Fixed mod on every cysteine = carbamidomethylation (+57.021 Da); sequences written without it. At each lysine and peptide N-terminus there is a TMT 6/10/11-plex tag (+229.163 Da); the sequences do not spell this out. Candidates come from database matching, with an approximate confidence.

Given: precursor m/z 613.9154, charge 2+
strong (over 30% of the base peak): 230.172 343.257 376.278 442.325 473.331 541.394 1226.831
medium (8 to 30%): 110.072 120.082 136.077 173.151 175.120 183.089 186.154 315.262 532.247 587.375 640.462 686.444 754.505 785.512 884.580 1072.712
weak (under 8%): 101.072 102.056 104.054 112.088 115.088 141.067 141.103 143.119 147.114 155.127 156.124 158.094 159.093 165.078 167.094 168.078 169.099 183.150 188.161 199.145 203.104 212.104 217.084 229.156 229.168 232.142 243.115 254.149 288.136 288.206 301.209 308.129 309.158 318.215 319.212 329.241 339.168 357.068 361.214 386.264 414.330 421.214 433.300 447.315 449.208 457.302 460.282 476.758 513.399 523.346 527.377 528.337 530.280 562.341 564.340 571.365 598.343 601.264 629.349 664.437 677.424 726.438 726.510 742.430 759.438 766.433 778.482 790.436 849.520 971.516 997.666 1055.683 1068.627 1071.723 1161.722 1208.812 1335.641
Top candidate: LVVVNPK
Certainty: 0.99
Not ruled out: n/a
Elemental formula: C52[13C]8H105N11[15N]2O13 | Theoretical neutral mass: 1225.8164 Da | Explained intensity: 60% | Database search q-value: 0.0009 | Taxon: Cupriavidus necator | Neutral mass: 1225.816 Da | Order not fixed by the main ion series: none
Peak identities: precursor = 1226.831; cleaved tag = 230.172; y2 = 473.331; b1 = 343.257; b2 = 442.325; y1 = 376.278; b3 = 541.394; a1 = 315.262; b5 = 754.505; b4 = 640.462; y3 = 587.375; y4 = 686.444; y5 = 785.512; y6 = 884.580; a2 = 414.330; a3 = 513.399; a5 = 726.510

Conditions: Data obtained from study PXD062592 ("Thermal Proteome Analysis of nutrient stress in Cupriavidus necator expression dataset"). Derived from Cupriavidus necator H16. Conditions of this sample: strain: H16; material: cells. The proteins had been digested by trypsin. Mass spectrometer used: Q Exactive. Fragment m/z values are singly charged equivalents where a charge could be assigned, and as recorded otherwise.